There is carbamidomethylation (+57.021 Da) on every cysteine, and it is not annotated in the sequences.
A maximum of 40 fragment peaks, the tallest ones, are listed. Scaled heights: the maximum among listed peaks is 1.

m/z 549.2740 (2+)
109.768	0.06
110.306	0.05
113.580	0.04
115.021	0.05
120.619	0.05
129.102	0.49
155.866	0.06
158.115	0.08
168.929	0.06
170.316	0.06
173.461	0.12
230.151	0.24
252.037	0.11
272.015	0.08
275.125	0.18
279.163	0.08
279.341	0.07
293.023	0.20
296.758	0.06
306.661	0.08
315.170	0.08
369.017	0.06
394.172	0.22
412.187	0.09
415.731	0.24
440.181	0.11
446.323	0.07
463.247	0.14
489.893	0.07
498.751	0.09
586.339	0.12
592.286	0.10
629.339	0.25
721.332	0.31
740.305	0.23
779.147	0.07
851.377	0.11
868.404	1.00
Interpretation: TKFEECRK (99%)
Modifications: only the fixed ones
Elemental formula: C46H76N14O15S
Intensity explained: 45%
Cleavages seen: 5 of 7
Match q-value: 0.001
Protein: Ran-specific GTPase-activating protein (RANBP1, P43487)
Organism: Homo sapiens
Order taken from the database: C6-K8
Assignments: 463.25: y3, 592.29: y4, 721.33: y5, 868.40: y6, 498.75: y7++, 230.15: b2, 129.10: y1-H2O, 851.38: y6-NH3

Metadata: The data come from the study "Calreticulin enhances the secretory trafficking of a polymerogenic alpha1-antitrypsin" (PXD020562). In terms of species, the sample is from Homo sapiens. The sample: strain: Huh7.5; material: hepatoma cells; treatment: transfected with eYFP-ATZ; extract: GFP-Trap pull-down of eYFP-ATZ. Cleaved with trypsin. Fragmentation | HCD.